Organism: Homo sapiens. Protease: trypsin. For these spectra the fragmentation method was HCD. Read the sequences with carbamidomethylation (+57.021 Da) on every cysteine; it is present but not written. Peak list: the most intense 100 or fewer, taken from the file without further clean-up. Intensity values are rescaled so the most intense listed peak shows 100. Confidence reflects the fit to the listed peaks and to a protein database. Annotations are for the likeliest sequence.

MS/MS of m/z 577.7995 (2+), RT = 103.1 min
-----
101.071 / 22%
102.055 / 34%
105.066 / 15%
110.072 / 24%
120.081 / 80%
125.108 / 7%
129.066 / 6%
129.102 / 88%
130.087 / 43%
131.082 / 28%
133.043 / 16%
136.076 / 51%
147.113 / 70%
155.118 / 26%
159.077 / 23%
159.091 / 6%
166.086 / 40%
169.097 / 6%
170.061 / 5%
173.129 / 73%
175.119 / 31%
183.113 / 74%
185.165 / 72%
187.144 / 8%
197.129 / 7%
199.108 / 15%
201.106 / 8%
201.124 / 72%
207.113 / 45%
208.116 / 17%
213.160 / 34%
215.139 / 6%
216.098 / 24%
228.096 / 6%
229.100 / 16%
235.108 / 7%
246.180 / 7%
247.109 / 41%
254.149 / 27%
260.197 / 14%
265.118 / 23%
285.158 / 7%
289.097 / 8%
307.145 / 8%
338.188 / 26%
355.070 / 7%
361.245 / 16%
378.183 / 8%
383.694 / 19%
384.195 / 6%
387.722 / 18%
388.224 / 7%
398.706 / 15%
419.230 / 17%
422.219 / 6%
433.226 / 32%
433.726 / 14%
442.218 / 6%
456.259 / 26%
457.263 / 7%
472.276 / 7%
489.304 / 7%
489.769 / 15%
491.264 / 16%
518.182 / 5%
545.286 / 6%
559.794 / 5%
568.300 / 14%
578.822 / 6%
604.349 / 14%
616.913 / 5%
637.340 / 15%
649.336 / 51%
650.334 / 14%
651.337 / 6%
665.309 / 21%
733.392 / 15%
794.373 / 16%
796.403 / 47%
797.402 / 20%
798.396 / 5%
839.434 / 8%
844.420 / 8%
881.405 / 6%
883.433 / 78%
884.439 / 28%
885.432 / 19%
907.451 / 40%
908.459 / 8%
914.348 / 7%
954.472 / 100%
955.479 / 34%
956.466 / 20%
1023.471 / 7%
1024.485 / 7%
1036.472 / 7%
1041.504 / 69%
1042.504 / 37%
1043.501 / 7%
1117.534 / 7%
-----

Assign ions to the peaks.
| m/z | ion |
|---|---|
| 101.071 | immonium Q |
| 120.081 | immonium F |
| 129.102 | y1-H2O |
| 130.087 | y1-NH3 |
| 131.082 | int(SA-CO) |
| 133.043 | immonium C(cam) |
| 147.113 | y1 |
| 159.077 | int(SA) |
| 173.129 | a2 |
| 183.113 | b2-H2O |
| 187.144 | int(TL-CO) |
| 197.129 | int(TL-H2O) |
| 201.124 | b2 |
| 207.113 | int(SF-CO) |
| 215.139 | int(TL) |
| 235.108 | int(SF) |
| 254.149 | b3-H2O |
| 260.197 | y2 |
| 289.097 | int(CQ) |
| 361.245 | y3 |
| 398.706 | y6²⁺ |
| 442.218 | y7²⁺ |
| 472.276 | y4-NH3 |
| 489.304 | y4 |
| 649.336 | y5 |
| 650.334 | y5 13C |
| 651.337 | y5 13C2 |
| 796.403 | y6 |
| 797.402 | y6 13C |
| 883.433 | y7 |
| 884.439 | y7 13C |
| 954.472 | y8 |
| 955.479 | y8 13C |
| 1024.485 | y9-NH3 |
| 1041.504 | y9 |
| 1042.504 | y9 13C |
| 1043.501 | y9 13C2 |

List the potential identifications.
#1 LSASFCQTLK | confident